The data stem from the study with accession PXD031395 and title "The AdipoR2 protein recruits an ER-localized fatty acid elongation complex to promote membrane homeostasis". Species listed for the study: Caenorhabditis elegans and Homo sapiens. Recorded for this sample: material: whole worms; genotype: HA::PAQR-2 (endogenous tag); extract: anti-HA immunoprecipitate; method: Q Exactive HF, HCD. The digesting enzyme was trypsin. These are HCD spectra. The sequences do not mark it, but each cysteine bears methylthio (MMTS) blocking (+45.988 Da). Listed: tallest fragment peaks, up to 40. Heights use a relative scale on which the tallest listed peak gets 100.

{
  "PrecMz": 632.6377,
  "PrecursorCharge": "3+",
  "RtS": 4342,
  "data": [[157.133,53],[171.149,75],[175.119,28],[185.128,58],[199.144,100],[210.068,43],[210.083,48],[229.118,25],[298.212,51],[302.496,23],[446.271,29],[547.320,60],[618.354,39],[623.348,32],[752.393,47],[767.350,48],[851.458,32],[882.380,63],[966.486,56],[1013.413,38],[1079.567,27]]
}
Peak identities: y1 = 175.12 | y4 = 446.27 | y5 = 547.32 | y6 = 618.35 | y7 = 767.35 | y8 = 882.38 | y9 = 1013.41 | b2 = 199.14 | b3 = 298.21 | a2 = 171.15
Peptide candidates: {"VVVLGAGDTAMDCATSALR": "99%"}
PTMs: only the fixed ones
Precursor mass error: -2.0 ppm
Bond coverage: 9 of 18
Protein match: Dihydropyrimidine dehydrogenase [NADP(+)] (dpyd-1, Q18164)
Position in protein: 349-367
Order taken from the database: L4-A10, S16-L18
Further peaks fit a co-eluting peptide: LALDVEIATYR [z=2] - b2 = 185.13 | y5 = 623.35 | y6 = 752.39 | y7 = 851.46 | y8 = 966.49 | y9 = 1079.57